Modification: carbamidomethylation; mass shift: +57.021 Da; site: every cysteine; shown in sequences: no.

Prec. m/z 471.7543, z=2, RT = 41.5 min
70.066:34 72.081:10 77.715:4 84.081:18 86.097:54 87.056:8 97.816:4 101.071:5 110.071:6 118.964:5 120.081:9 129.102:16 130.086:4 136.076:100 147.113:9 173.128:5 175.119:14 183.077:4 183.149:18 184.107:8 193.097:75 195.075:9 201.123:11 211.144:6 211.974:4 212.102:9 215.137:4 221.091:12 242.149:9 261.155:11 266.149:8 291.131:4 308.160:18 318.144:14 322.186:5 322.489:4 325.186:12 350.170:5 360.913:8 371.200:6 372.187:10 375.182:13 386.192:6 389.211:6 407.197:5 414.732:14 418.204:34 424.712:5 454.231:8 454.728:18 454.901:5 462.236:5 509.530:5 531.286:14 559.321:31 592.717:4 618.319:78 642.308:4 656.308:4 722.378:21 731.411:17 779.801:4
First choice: NPISINER
Est. probability: 0.99
Next best: nothing close
Monoisotopic mass: 941.4930 Da
Precursor error: +1.1 ppm
Share of listed intensity explained: 37%
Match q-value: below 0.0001
Protein match: Bacteriocin-associated integral membrane protein (BATR1942_20270, A0ABM5M486)
Protein's organism: Bacillus atrophaeus
Precursor neutral mass: 941.494 Da
Ion assignments: y_1+ +R = 175.119 | y_3+ +NE = 418.204 | y_4+ +I = 531.286 | y_4++ = 266.149 | y_5+ +S = 618.319 | y_6+ +I = 731.411 | y_7++ +P = 414.732 | b_2+ +NP = 212.102 | b_3+ +I = 325.186 | b_2-NH3+ = 195.075 | b_3-NH3+ = 308.160 | a_1+ = 87.056 | a_2+ = 184.107 | imm P = 70.066 | imm L/I = 86.097

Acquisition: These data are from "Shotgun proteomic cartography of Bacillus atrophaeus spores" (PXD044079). The biological material was derived from Bacillus atrophaeus ATCC 9372. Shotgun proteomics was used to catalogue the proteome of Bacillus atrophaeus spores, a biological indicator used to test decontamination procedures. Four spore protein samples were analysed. Proteins were cut into peptides with trypsin. Acquired on Q Exactive HF.